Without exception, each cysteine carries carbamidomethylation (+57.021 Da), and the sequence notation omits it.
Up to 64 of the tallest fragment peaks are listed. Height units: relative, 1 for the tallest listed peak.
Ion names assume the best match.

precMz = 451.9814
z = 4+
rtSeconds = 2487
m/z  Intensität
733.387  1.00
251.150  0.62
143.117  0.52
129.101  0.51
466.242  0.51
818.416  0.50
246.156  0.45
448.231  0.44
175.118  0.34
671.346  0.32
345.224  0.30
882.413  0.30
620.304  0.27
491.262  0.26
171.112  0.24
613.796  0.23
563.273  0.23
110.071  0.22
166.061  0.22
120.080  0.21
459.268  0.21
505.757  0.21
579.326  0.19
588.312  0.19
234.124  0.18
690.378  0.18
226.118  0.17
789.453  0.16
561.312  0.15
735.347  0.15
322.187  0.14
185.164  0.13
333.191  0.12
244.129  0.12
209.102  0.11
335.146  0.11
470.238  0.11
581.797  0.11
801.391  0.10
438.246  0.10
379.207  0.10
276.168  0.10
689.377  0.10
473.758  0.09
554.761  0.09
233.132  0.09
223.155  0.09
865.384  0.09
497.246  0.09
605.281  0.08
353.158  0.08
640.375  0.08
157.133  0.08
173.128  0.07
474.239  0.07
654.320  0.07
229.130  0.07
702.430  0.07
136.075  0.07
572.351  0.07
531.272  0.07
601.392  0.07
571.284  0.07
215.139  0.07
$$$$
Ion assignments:
y(1)	175.118
y(2)	246.156
y(3)	345.224
y(4)	459.268
y(5)	588.312
y(6)	735.347
y(7)	882.413
y(8)(2+)	505.757
y(9)(2+)	563.273
y(10)(2+)	613.796
b(2)	251.150
b(3)	322.187
b(4)	379.207
b(5)	466.242
b(6)	579.326
y(2)-NH3	229.130
y(5)-NH3	571.284
y(6)-CH4SO	671.346
y(7)-CH4SO	818.416
y(7)-NH3	865.384
y(8)-CH4SO(2+)	473.758
y(8)-NH3(2+)	497.246
y(9)-CH4SO(2+)	531.272
y(9)-NH3(2+)	554.761
y(10)-CH4SO(2+)	581.797
y(10)-NH3(2+)	605.281
b(5)-H2O	448.231
b(6)-H2O	561.312
a(2)	223.155
a(5)	438.246
VA-CO internal	143.117
VA internal	171.112
HA internal	209.102
LT internal	215.139
DK internal	244.129
KF internal	276.168
HAGS internal	353.158
imm H	110.071
imm F	120.080
Best candidate: IHAGSLTDKFM[+15.9949]ENVAR [confident, 99%]
PTMs: oxidation on M11 | Calculated monoisotopic mass: 1803.8938 Da | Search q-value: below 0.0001 | Protein's organism: Toxoplasma gondii | Measured neutral mass: 1803.896 Da

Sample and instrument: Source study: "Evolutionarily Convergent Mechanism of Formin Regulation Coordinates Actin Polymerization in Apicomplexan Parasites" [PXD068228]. Taxonomy: Toxoplasma gondii ME49. The sample: strain: ME49; extract: in-gel tryptic digest. Enzyme: trypsin. For these measurements the instrument was Orbitrap Eclipse.